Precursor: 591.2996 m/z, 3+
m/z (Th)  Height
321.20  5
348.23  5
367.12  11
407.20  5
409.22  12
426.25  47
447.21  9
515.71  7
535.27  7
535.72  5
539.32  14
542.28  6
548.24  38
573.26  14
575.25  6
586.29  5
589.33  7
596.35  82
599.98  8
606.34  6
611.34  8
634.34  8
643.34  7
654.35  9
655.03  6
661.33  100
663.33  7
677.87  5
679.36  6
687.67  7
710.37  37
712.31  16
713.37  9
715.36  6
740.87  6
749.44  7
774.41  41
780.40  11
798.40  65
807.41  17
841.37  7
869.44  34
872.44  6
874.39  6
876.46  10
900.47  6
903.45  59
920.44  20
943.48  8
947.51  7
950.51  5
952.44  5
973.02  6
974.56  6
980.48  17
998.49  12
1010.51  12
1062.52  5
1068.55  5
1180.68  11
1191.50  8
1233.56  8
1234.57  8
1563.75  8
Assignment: AQVQAEIEELQEQTR (about even)
Precursor neutral mass: 1770.877 Da
Peaks accounted for:
409.22,b4-H2O
661.33,y5
774.41,y6
869.44,b8
903.45,y7
980.48,b9-H2O
998.49,b9

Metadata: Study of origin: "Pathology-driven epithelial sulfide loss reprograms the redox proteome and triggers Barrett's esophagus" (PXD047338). The biological source of the sample is Homo sapiens. Experimental condition: material: esophageal biopsy. The protein sample was treated with trypsin for digestion. Mass spectrometer used: timsTOF Pro 2.